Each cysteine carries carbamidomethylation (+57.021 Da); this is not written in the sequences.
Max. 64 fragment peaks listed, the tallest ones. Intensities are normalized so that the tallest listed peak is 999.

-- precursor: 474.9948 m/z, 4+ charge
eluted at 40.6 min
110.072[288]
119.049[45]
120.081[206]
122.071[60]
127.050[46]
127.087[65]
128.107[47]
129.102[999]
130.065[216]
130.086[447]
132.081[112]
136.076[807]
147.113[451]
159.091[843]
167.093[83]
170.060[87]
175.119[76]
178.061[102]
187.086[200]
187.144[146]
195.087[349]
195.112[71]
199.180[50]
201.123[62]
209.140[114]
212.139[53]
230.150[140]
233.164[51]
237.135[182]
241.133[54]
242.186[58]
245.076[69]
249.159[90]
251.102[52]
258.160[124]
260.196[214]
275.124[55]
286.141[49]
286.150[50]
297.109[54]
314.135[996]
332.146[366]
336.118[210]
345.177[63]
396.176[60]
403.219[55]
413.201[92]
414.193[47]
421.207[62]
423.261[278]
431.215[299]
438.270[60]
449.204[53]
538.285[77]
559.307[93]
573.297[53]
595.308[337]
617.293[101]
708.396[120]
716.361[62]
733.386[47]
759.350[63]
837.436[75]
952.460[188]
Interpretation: GHHVWVTKDELGDYLK, 99%
Formula: C87H129N23O25
Theoretical neutral mass: 1895.9530 Da
Precursor error: -1.5 ppm
Intensity explained: 78%
From protein: Large ribosomal subunit protein mL46 (MRPL46, Q9H2W6)
Location: 250-265
Taxon: Homo sapiens
Measured neutral mass: 1895.950 Da
Stretches of unproven order: G1-H2, T7-K8
Fragment ions:
110.072[288] (immonium H)
119.049[45] (unknown)
120.081[206] (unknown)
122.071[60] (unknown)
127.050[46] (unknown)
127.087[65] (unknown)
128.107[47] (unknown)
129.102[999] (y1-18)
130.065[216] (unknown)
130.086[447] (y1-17)
132.081[112] (unknown)
136.076[807] (immonium Y)
147.113[451] (y1)
159.091[843] (immonium W)
167.093[83] (a2)
170.060[87] (unknown)
175.119[76] (unknown)
178.061[102] (unknown)
187.086[200] (unknown)
187.144[146] (unknown)
195.087[349] (b2)
195.112[71] (unknown)
199.180[50] (unknown)
201.123[62] (int VT)
209.140[114] (int HV-28)
212.139[53] (int TK-18)
230.150[140] (int TK)
233.164[51] (unknown)
237.135[182] (int HV)
241.133[54] (unknown)
242.186[58] (y2-18)
245.076[69] (int DE)
249.159[90] (unknown)
251.102[52] (unknown)
258.160[124] (unknown)
260.196[214] (y2)
275.124[55] (int HH)
286.141[49] (int LGD)
286.150[50] (unknown)
297.109[54] (unknown)
314.135[996] (b3-18)
332.146[366] (b3)
336.118[210] (int GDY)
345.177[63] (int TKD)
396.176[60] (unknown)
403.219[55] (a4)
413.201[92] (b4-18)
414.193[47] (unknown)
421.207[62] (unknown)
423.261[278] (y3)
431.215[299] (b4)
438.270[60] (unknown)
449.204[53] (int LGDY)
538.285[77] (y4)
559.307[93] (unknown)
573.297[53] (unknown)
595.308[337] (y5)
617.293[101] (b5)
708.396[120] (y6)
716.361[62] (b6)
733.386[47] (unknown)
759.350[63] (unknown)
837.436[75] (y7)
952.460[188] (y8)

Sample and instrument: Species sampled: Homo sapiens. The protein sample was treated with trypsin for digestion. Tandem mass spectra were obtained by HCD.